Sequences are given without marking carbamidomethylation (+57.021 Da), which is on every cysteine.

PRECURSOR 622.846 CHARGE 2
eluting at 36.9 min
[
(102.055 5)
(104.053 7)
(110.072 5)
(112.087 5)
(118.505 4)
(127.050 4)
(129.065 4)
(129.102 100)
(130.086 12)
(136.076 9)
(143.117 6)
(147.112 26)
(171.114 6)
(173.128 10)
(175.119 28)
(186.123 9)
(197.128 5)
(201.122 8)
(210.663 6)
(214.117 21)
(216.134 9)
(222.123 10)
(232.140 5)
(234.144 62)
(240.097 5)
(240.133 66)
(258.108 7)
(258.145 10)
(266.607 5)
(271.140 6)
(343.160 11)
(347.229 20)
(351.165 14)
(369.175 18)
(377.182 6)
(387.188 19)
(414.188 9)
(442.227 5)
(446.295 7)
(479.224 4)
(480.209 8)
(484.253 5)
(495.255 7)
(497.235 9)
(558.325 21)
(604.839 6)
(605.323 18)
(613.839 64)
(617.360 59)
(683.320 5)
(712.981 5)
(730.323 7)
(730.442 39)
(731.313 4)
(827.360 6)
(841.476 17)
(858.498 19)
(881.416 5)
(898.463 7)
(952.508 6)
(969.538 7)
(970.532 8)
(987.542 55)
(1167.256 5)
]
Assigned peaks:
y1+ +K	147.112
y2+ +S	234.144
y3+ +L	347.229
y4+ +V	446.295
y6+ +GN	617.360
y7+ +L	730.442
y8+ +Q	858.498
y9+ +E	987.542
y10++ +K	558.325
b2+ +EK	258.145
b3+ +E	387.188
b8+	898.463
y1-H2O+	129.102
y1-NH3+	130.086
y2-H2O+	216.134
y8-NH3+	841.476
y9-H2O+	969.538
y9-NH3+	970.532
b2-H2O+	240.133
b3-H2O+	369.175
b4-H2O+	497.235
a1+	102.055
precursor-H2O++	613.839
internal LG-CO	143.117
internal LG	171.114
internal LS-CO	173.128
internal NV-CO	186.123
internal LS	201.122
internal NV	214.117
internal EQ-H2O	240.097
internal EQ	258.108
internal GNV	271.140
Candidate peptides:
  EKEQLGNVLSK, probability 99%
Formula: C53H93N15O19; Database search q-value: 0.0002; Protein: Ribosome biogenesis regulatory protein (AXG93_4620s2170, A0A176VYR5); Protein positions: 269-279; Observed mass: 1243.677 Da; Order not shown by the fragments: G6-N7

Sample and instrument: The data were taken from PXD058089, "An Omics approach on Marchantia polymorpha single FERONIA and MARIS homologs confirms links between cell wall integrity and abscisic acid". The biological source of the sample is Marchantia polymorpha. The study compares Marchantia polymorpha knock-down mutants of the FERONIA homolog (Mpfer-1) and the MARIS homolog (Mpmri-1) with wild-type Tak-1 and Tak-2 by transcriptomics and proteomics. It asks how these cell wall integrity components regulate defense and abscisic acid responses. Experimental condition: run type: fraction series; material: thallus with rhizoids; pooled conditions: Tak-1, Tak-2, Mpfer-1, Mpmri-1; extract: strong cation exchange fractionation; fraction: SCX fraction 6. Protease for the digest: trypsin. Acquisition details: instrument Q Exactive Plus, fragmentation HCD.